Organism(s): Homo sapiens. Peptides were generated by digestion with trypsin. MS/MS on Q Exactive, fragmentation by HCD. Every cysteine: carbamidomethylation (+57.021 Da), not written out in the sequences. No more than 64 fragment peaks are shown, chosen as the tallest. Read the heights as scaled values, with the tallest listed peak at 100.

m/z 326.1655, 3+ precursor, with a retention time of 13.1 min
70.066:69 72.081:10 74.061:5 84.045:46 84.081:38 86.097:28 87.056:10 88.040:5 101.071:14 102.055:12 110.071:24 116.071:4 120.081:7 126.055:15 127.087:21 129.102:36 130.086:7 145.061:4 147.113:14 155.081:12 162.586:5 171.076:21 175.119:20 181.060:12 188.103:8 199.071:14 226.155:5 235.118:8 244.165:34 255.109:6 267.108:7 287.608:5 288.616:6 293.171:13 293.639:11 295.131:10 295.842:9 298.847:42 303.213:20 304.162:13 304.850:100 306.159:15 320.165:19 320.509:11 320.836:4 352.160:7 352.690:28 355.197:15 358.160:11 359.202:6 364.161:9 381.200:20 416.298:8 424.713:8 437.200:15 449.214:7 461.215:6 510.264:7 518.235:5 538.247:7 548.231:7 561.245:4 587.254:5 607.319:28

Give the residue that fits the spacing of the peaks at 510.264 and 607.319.
The residue mass of proline (P) is 97.053, which matches the gap of 97.055.

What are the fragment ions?
70.066 imm. P; 74.061 y(1)^2; 84.045 imm. E-H2O; 84.081 imm. K-NH3; 101.071 a(1); 102.055 imm. E; 110.071 imm. H; 129.102 y(1)-H2O; 130.086 y(1)-NH3; 147.113 y(1); 188.103 a(2); 199.071 b(2)-NH3; 226.155 y(2)-H2O; 244.165 y(2); 255.109 b(3)-H2O; 293.639 b(6)-H2O^2; 304.162 y(5)^2; 320.165 precursor-H2O^3; 352.160 b(4)-H2O; 352.690 y(6)^2; 355.197 y(3)-H2O; 358.160 b(7)-H2O^2; 364.161 int(PHE); 381.200 y(7)^2; 424.713 y(8)^2; 449.214 b(5)-H2O; 461.215 int(PPHE); 510.264 y(4); 587.254 b(6)-NH3; 607.319 y(5)

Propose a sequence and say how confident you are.
QSGPPHEPK
Certainty: 99%